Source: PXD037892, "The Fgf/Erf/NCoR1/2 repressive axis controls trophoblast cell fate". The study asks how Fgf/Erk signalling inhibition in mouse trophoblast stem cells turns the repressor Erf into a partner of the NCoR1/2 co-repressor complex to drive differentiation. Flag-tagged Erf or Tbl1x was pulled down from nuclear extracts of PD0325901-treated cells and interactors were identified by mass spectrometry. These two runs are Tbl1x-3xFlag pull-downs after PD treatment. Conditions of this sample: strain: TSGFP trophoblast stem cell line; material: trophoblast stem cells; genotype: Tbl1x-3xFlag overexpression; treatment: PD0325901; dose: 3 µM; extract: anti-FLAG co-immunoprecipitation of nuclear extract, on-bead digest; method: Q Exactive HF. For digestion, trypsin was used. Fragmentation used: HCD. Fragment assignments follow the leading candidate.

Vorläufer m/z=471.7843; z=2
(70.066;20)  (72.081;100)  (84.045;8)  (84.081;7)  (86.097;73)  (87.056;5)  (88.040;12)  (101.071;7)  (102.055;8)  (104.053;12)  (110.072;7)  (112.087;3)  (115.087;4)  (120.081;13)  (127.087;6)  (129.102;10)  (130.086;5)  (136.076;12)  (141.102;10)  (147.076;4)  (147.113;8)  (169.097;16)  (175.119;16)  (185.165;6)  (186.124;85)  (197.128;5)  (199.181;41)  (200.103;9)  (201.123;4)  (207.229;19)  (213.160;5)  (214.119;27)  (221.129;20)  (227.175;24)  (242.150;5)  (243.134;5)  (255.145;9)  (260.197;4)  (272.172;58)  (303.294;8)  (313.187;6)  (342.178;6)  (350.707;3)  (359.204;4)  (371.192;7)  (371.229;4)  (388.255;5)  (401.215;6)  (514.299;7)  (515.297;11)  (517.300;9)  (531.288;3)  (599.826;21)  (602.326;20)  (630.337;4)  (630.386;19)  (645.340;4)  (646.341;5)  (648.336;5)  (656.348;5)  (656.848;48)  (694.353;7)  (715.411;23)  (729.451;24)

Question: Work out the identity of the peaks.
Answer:
- y(1), 147.113
- y(2), 260.197
- y(3), 388.255
- y(4), 517.300
- y(5), 630.386
- y(6), 729.451
- b(2), 214.119
- b(3), 313.187
- y(1)-H2O, 129.102
- y(1)-NH3, 130.086
- y(3)-NH3, 371.229
- a(1), 87.056
- a(2), 186.124
- int LEQ, 371.192
- Imm-V, 72.081
- Imm-E-H2O, 84.045
- Imm-K-NH3, 84.081
- Imm-L/I, 86.097
- Imm-Q, 101.071
- Imm-E, 102.055

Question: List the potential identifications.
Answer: NVVLEQLK
Reliability: firm

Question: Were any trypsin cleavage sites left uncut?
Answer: Count: 0.

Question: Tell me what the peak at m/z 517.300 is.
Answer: Ion y(4) is the peak at m/z 517.300: the last 4 residues (EQLK), charge 1+.